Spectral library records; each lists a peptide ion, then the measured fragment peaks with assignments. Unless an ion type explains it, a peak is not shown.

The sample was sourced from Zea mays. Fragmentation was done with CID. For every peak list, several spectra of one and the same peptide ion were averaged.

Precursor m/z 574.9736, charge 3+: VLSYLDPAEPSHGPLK
223.102 30 <int SY-CO>; 251.098 13 <int SY>; 392.174 9 <int YLD>; 413.161 9 <int DPAE>; 414.265 23 <y4>; 479.201 15 <int SYLD>; 516.771 47 <y10^2>; 551.321 16 <y5>; 630.824 11 <y12^2>; 691.355 11 <b6>;
735.405 100 <y7>; 755.870 36 <y14^2>; 864.442 17 <y8>; 935.481 32 <y9>; 1032.533 78 <y10>; 1147.557 24 <y11>; 1260.651 12 <y12>
Confidence in the match: secure, 99%

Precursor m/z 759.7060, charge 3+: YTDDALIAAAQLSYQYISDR
377.170 29 <y3>; 490.253 28 <y4>; 495.165 16 <b4>; 566.201 17 <b5>; 651.287 15 <a6>; 653.314 72 <y5>; 661.275 14 <b6-H2O>; 679.282 47 <b6>; 743.360 14 <y13^2>; 743.861 20 <y13^2 isotope>;
764.367 14 <a7>; 781.373 60 <y6>; 792.366 42 <b7>; 863.403 35 <b8>; 934.439 36 <b9>; 944.436 52 <y7>; 1005.473 28 <b10>; 1031.465 100 <y8>; 1133.532 21 <b11>; 1144.549 32 <y9>
Confidence in the match: secure, 99%